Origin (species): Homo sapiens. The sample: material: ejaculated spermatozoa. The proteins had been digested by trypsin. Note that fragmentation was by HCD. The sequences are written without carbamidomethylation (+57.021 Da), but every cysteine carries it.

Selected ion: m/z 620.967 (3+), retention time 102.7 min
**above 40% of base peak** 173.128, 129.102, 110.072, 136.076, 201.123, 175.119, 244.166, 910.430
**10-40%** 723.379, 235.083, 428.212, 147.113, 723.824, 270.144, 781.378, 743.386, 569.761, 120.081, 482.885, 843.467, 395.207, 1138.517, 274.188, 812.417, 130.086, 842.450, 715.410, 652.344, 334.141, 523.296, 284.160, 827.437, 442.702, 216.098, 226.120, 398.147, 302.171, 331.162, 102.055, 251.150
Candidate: SLTLHGNPMEEEKGYR
P(correct): 0.99
Close rivals: none found
Chemical formula: C79H125N23O27S | Matched intensity: 51% | Cleavages seen: 10 of 15 | Measured neutral mass: 1859.879 Da
Fragment ions:
a2: 173.128
immonium H: 110.072
immonium Y: 136.076
b2: 201.123
y1: 175.119
y7: 910.430
b7: 723.379
y12^2: 723.824
y6: 781.378
y9^2: 569.761
y3: 395.207
y9: 1138.517
y5: 652.344
y4: 523.296
b3-H2O: 284.160
b3: 302.171
immonium E: 102.055
int. LH: 251.150